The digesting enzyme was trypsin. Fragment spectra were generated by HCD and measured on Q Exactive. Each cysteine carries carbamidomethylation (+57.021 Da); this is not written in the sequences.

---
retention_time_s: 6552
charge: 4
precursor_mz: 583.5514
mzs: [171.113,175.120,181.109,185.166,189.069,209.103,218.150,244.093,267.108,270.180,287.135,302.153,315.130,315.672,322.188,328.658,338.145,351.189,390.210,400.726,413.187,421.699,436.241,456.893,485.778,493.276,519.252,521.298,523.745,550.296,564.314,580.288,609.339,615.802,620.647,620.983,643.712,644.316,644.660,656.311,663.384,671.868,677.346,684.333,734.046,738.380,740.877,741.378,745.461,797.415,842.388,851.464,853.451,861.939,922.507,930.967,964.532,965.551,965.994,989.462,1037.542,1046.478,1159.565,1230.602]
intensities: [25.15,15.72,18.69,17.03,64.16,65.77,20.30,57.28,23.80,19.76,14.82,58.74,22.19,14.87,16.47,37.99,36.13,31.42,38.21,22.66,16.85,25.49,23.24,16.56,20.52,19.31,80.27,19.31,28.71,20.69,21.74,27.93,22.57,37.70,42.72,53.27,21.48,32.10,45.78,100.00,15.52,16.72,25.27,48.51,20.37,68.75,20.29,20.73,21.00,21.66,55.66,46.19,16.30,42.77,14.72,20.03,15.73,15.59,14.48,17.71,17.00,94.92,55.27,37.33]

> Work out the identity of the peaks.
y1 +R = 175.120, y3 +QS = 390.210, y4 +E = 519.252, y5 +H = 656.311, y5++ = 328.658, y6 +W = 842.388, y6++ = 421.699, y7 +F = 989.462, y8 +G = 1046.478, y8++ = 523.745, y9 +L = 1159.565, y9++ = 580.288, y10 +A = 1230.602, y10++ = 615.802, y11++ +H = 684.333, y12++ +L = 740.877, y13++ +I = 797.415, y14++ +E = 861.939, y15+++ +H = 620.647, y16++ +A = 965.994, y17+++ +V = 677.346, y19+++ +GI = 734.046, b2 +MG = 189.069, b3 +I = 302.153, b9 = 964.532, b13++ = 671.868, y6-NH3++ = 413.187, int. GI = 171.113, int. AH-CO = 181.109, int. AH = 209.103, int. HE = 267.108, int. GIV = 270.180, int. LHA = 322.188, int. AHE = 338.145, int. HEIL = 493.276, y15+++ 13C = 620.983, y12++ 13C = 741.378

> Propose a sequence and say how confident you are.
MGIVAHEILHALGFWHEQSR, 0.99

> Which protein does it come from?
Metalloendopeptidase (NEMVEDRAFT_v1g7293, A7T4M8), residues 23 to 42.

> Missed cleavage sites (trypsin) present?
No missed cleavages.